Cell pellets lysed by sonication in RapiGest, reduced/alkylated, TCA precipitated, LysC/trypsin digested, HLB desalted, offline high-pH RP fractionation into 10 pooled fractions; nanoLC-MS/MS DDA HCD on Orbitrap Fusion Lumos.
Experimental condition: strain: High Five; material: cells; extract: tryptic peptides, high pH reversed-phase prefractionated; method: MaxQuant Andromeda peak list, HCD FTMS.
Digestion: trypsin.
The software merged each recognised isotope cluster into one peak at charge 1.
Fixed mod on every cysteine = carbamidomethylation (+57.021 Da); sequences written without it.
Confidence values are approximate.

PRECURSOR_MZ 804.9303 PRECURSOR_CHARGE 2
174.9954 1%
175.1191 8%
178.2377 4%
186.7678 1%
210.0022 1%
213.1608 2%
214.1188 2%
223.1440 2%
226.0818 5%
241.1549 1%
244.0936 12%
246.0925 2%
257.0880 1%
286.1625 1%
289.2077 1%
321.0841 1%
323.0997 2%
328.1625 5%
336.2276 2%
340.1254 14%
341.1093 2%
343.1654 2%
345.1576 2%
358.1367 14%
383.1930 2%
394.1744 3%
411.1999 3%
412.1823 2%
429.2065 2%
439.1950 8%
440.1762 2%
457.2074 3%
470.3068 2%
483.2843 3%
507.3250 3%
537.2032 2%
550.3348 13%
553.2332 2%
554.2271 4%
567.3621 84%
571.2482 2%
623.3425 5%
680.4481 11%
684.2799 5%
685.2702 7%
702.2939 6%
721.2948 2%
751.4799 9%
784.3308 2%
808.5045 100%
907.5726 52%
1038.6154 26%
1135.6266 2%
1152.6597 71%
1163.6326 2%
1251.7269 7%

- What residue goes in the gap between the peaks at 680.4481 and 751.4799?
  They sit 71.0318 apart, and that matches alanine (A) (residue mass 71.0371).

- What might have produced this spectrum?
  ENNVNMVGAIPPVVR, probability 99%

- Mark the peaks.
  175.1191: y1+
214.1188: int(NV)
226.0818: b2-H2O+
244.0936: b2+
246.0925: int(NM)
328.1625: int(NNV)
340.1254: b3-H2O+
341.1093: b3-NH3+
345.1576: int(VNM)
358.1367: b3+
439.1950: b4-H2O+
440.1762: b4-NH3+
457.2074: b4+
470.3068: y4+
550.3348: y5-NH3+
553.2332: b5-H2O+
554.2271: b5-NH3+
567.3621: y5+
571.2482: b5+
680.4481: y6+
684.2799: b6-H2O+
702.2939: b6+
751.4799: y7+
784.3308: b7-NH3+
808.5045: y8+
907.5726: y9+
1038.6154: y10+
1135.6266: y11-NH3+
1152.6597: y11+
1251.7269: y12+